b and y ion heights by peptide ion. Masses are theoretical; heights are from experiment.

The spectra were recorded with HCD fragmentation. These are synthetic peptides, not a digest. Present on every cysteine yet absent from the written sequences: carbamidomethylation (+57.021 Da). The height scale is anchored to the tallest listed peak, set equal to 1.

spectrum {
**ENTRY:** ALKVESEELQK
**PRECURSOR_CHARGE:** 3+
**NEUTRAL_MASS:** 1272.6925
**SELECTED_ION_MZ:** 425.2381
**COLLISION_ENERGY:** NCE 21
147.113:0.08 [y1]
185.128:0.16 [b2]
259.153:0.01 [y4++]
271.171:0.05 [b5++]
275.171:0.05 [y2]
314.687:0.03 [b6++]
367.190:0.05 [y6++]
379.208:0.04 [b7++]
388.255:0.15 [y3]
412.292:0.03 [b4]
443.729:0.04 [b8++]
517.298:0.32 [y4]
541.334:0.11 [b5]
545.293:1.00 [y9++]
601.835:0.44 [y10++]
628.366:0.07 [b6]
646.341:0.10 [y5]
733.373:0.11 [y6]
757.409:0.05 [b7]
862.415:0.04 [y7]
886.452:0.05 [b8]
961.484:0.06 [y8]
999.536:0.02 [b9]
}

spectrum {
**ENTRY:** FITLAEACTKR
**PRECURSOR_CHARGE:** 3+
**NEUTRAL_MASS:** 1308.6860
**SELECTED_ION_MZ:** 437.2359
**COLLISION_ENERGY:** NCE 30
175.119:0.16 [y1]
261.160:0.18 [b2]
303.214:0.02 [y2]
318.168:0.08 [y5++]
362.207:0.05 [b3]
382.690:0.07 [y6++]
404.262:0.06 [y3]
418.208:0.41 [y7++]
474.750:0.25 [y8++]
525.274:0.39 [y9++]
564.292:0.17 [y4]
581.816:0.04 [y10++]
635.329:0.40 [y5]
764.372:0.38 [y6]
835.409:1.00 [y7]
948.493:0.07 [y8]
}

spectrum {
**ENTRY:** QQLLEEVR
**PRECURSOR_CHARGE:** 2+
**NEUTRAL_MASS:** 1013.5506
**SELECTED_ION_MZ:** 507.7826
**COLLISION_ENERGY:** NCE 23
175.119:0.11 [y1]
257.124:0.16 [b2]
274.187:0.23 [y2]
323.182:0.03 [y5++]
370.208:0.06 [b3]
379.724:0.18 [y6++]
403.230:0.40 [y3]
443.753:0.02 [y7++]
483.293:0.02 [b4]
532.273:1.00 [y4]
645.357:0.63 [y5]
741.378:0.02 [b6]
758.441:0.54 [y6]
886.499:0.02 [y7]
}

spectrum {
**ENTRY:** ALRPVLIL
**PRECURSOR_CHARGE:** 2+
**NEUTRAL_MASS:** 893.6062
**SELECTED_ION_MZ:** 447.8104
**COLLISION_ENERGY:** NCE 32
132.102:0.20 [y1]
245.186:0.07 [y2]
325.721:0.02 [b6++]
341.230:0.09 [b3]
537.351:0.23 [b5]
650.435:1.00 [b6]
763.519:0.23 [b7]
}

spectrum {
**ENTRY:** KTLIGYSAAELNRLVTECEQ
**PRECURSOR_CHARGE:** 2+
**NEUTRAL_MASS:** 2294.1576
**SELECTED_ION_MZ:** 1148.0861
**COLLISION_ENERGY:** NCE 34
147.076:0.60 [y1]
230.150:0.64 [b2]
276.119:0.17 [y2]
343.234:1.00 [b3]
436.150:0.86 [y3]
456.318:0.79 [b4]
513.340:0.26 [b5]
666.240:0.22 [y5]
676.403:0.50 [b6]
709.394:0.14 [b13++]
763.435:0.19 [b7]
765.936:0.10 [b14++]
815.470:0.24 [b15++]
834.472:0.19 [b8]
905.509:0.17 [b9]
930.515:0.33 [b17++]
1010.530:0.16 [b18++]
1034.494:0.38 [y8]
1075.052:0.40 [b19++]
1147.636:0.93 [b11]
1261.620:0.57 [y10]
1390.663:0.34 [y11]
1461.700:0.52 [y12]
1532.737:0.29 [y13]
1619.769:0.36 [y14]
1839.854:0.09 [y16]
}

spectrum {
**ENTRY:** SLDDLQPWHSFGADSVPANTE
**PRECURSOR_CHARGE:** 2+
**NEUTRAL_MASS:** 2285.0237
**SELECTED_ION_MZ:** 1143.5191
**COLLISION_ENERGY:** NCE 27
249.108:0.02 [y2]
316.150:0.01 [b3]
363.151:0.06 [y3]
431.177:0.03 [b4]
434.188:0.01 [y4]
531.241:1.00 [y5]
544.261:0.03 [b5]
630.309:0.02 [y6]
672.320:0.04 [b6]
828.868:0.02 [b15++]
878.402:0.02 [b16++]
962.447:0.01 [b18++]
1069.993:0.02 [b20++]
1092.511:0.03 [b9]
1179.543:0.02 [b10]
1326.611:0.03 [b11]
1454.670:0.02 [b13]
1569.697:0.03 [b14]
1614.718:0.06 [y15]
1656.729:0.03 [b15]
1755.797:0.25 [b16]
1923.887:0.02 [b18]
}

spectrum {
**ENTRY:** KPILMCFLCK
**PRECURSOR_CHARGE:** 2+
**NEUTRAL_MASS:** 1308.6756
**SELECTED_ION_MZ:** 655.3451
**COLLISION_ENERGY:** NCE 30
147.113:0.18 [y1]
226.155:0.17 [b2]
307.143:0.49 [y2]
339.239:0.20 [b3]
372.201:0.01 [b6++]
420.228:0.09 [y3]
452.323:0.14 [b4]
567.296:0.09 [y4]
583.364:0.08 [b5]
591.298:0.59 [y9++]
727.327:0.22 [y5]
743.394:0.06 [b6]
858.367:0.43 [y6]
890.463:0.18 [b7]
971.451:0.69 [y7]
1003.547:0.31 [b8]
1084.535:0.41 [y8]
1163.577:0.10 [b9]
1181.588:1.00 [y9]
}

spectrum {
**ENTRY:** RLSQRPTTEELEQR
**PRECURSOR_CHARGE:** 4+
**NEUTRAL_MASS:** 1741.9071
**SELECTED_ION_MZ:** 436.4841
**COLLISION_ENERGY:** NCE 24
175.119:0.04 [y1]
273.156:0.06 [y4++]
303.178:0.24 [y2]
321.196:0.03 [b5++]
420.246:0.05 [b7++]
432.220:0.44 [y3]
470.770:0.20 [b8++]
535.291:0.54 [b9++]
545.304:0.19 [y4]
599.812:1.00 [b10++]
656.354:0.16 [b11++]
674.347:0.06 [y5]
720.876:0.01 [b12++]
}